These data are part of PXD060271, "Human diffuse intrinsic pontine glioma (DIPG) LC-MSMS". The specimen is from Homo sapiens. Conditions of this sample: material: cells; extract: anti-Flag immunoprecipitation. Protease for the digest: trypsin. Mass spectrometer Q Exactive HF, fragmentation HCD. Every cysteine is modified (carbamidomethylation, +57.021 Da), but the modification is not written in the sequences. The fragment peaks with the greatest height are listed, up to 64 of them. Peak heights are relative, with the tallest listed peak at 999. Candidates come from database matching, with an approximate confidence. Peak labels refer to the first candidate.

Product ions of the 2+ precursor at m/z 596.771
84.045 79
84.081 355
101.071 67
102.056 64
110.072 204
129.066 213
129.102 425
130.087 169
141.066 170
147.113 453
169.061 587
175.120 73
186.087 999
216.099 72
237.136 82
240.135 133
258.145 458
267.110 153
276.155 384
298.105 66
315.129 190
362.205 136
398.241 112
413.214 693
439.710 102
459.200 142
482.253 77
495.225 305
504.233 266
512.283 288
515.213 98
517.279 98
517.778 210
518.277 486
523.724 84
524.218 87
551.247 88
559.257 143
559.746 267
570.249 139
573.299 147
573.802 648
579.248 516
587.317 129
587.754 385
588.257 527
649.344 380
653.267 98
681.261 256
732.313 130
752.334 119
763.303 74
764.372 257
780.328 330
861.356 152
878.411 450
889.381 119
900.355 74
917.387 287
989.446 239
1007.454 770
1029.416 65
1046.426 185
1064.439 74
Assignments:
186.09: b2
1007.45: y8
413.21: y3
169.06: b2-NH3
588.26: p-NH3²⁺
258.15: y2-H2O
147.11: y1
878.41: y7
129.10: y1-H2O
276.16: y2
649.34: y5
84.08: immonium K-NH3
780.33: b7
495.23: y8-H2O²⁺
512.28: y4
917.39: b8
559.75: y9-NH3²⁺
504.23: y8²⁺
764.37: y6
681.26: b6
989.45: y8-H2O
110.07: immonium H
315.13: b3
1046.43: b9
130.09: y1-NH3
267.11: int HE
559.26: y9-H2O²⁺
459.20: b8²⁺
752.33: a7
439.71: y7²⁺
653.27: a6
523.72: b9²⁺
237.14: int HV
84.05: immonium E-H2O
763.30: b7-NH3
900.36: b8-NH3
101.07: immonium Q
298.11: b3-NH3
102.06: immonium E
Assignment: GQENDHVHEK
How sure: 99%
Modified residues: none | Matched intensity: 71% | Backbone bonds with an ion: 8 of 9 | Taxon: Homo sapiens | Precursor neutral mass: 1191.527 Da